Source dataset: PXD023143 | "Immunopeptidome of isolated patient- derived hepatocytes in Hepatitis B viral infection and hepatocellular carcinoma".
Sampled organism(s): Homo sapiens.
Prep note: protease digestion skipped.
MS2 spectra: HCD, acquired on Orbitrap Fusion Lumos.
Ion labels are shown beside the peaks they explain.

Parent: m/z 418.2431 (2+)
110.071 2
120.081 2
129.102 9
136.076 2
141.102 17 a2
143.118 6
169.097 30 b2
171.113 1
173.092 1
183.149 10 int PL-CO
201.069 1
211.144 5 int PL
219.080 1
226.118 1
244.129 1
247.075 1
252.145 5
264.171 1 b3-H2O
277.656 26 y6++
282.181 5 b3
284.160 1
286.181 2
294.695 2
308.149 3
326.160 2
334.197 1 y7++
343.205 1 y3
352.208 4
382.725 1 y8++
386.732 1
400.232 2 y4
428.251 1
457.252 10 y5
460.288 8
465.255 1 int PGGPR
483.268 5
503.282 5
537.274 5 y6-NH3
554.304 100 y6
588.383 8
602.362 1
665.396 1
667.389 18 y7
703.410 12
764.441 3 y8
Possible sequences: {"APLPGGPRA": "99%"}
Explained intensity: 72%
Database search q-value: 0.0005
Source protein: Solute carrier family 67 member A1 (SLC67A1, Q96BI1)
Residues: 215-223
Protein's organism: Homo sapiens
Observed mass: 834.472 Da
Order taken from the database: P7-A9